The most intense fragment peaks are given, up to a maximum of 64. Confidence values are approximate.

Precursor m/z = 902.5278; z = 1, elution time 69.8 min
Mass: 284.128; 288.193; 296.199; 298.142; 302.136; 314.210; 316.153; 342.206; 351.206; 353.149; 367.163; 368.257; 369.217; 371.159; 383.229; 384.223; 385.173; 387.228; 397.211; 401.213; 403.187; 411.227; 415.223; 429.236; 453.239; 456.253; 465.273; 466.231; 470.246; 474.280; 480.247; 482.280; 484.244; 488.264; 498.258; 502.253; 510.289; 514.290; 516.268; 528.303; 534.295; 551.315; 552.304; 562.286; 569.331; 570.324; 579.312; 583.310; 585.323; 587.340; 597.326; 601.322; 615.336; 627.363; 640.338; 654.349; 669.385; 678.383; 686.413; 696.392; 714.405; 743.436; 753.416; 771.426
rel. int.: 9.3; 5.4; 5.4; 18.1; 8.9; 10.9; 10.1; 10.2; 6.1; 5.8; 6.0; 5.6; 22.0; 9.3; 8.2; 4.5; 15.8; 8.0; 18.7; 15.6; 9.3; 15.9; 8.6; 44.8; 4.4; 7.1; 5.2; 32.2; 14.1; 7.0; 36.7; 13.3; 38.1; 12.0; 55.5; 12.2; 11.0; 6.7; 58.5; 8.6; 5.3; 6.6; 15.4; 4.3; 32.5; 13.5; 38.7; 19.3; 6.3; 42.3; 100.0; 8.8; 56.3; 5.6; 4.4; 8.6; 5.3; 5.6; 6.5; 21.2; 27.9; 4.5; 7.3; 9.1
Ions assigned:
- y3 +VGL, 288.19
- b3 +SLL, 314.21
- b4 +D, 429.24
- b5 +S, 516.27
- b6 +V, 615.34
- b7 +V, 714.41
- b8 +G, 771.43
- b4-H2O, 411.23
- b5-H2O, 498.26
- b6-H2O, 597.33
- b7-H2O, 696.39
- b8-H2O, 753.42
- a6, 587.34
- a7, 686.41
- a8, 743.44
- int(DSV-H2O), 284.13
- int(LDS-H2O), 298.14
- int(DSV), 302.14
- int(LDS), 316.15
- int(LLD), 342.21
- int(LDSV), 415.22
Ranked matches:
* SLLDSVVGL (99%)
Calculated monoisotopic mass: 901.5120 Da; Cleavages seen: 6 of 8; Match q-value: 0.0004; Organism: Homo sapiens; Observed mass: 901.521 Da

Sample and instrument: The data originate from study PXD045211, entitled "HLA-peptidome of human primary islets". Derived from Homo sapiens. Digestion protocol: none (no protease). Measured on timsTOF SCP.